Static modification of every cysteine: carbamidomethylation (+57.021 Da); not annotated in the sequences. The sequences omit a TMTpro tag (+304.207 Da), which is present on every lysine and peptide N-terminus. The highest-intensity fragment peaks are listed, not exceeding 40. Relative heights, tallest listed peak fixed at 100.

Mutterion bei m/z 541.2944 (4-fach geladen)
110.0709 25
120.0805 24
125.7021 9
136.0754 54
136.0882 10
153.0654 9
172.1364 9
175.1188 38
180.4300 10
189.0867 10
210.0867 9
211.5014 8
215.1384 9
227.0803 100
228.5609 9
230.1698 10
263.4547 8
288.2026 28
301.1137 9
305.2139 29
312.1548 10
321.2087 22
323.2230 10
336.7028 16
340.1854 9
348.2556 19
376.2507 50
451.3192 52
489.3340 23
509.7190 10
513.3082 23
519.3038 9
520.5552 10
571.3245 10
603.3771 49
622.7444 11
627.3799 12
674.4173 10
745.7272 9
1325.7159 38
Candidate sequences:
  ALNSM(ox)GQDLERPLELR (99%)
Mods: oxidation on M5
Theoretical neutral mass: 2161.1486 Da
Precursor error: -0.0 ppm
Matched intensity: 40%
Cleavages seen: 8 of 15
Source protein: Desmoglein-1 (DSG1, Q02413)
Residues: 129-144
Taxon: Homo sapiens
Precursor neutral mass: 2161.148 Da
Residues whose order the peaks leave open: S4-M5, G6-D8, L9-R11, P12-E14
Fragment assignments:
- 175.1188: y1
- 288.2026: y2
- 627.3799: y5
- 513.3082: y8 2+
- 1325.7159: y11
- 376.2507: b1
- 489.3340: b2
- 603.3771: b3
- 348.2556: a1
- 301.1137: internal-GQD
- 340.1854: internal-PLE
- 305.2139: intact tag

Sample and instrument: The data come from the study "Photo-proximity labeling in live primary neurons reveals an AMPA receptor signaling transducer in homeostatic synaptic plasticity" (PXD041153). The material is from Rattus norvegicus. The sample: material: primary neurons. enzyme=trypsin. Acquired on Orbitrap Exploris 480. Charge deconvolution was applied to those fragments whose charge was readable.